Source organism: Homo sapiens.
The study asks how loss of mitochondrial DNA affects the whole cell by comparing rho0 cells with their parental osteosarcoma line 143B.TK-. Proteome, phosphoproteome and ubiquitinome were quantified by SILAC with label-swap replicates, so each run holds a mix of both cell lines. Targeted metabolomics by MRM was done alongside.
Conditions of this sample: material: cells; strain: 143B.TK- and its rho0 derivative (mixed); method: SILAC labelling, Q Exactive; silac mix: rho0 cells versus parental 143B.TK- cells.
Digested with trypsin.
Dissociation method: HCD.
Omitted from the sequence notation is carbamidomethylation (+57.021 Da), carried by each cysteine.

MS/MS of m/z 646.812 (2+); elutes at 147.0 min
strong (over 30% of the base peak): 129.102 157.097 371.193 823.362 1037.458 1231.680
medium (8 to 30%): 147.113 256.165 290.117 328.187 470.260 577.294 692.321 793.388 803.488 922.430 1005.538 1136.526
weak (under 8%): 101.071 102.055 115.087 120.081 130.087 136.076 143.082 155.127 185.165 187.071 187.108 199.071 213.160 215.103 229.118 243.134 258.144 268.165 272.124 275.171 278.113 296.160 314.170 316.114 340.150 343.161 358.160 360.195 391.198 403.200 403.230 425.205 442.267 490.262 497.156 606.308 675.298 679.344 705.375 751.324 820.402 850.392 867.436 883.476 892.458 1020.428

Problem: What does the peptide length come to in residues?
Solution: 11 residues.

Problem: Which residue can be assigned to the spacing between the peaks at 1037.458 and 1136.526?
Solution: Here the gap is 99.068, a match for valine (V) with its residue mass of 99.068.

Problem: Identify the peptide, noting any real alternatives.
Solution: (+43.01)-IVDVMDSSQQK [secure]

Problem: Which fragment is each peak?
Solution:
  101.071 imm. Q
  129.102 a1
  130.087 y1-NH3
  147.113 y1
  157.097 b1
  187.108 int. VD-CO
  215.103 int. VD
  256.165 b2
  258.144 y2-NH3
  275.171 y2
  314.170 int. VDV
  371.193 b3
  403.230 y3
  442.267 a4
  470.260 b4
  490.262 y4
  577.294 y5
  675.298 y6-NH3
  692.321 y6
  823.362 y7
  922.430 y8
  1020.428 y9-NH3
  1037.458 y9
  1136.526 y10

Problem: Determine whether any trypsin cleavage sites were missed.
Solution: No site was missed.

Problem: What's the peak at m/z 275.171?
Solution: Ion: y2. m/z: 275.171. Corresponds to the last 2 residues (QK), charge 1+.

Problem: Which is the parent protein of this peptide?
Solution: WD repeat and HMG-box DNA-binding protein 1 (WDHD1, O75717), residues 120 to 130.

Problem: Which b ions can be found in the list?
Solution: b1, b2, b3 and b4.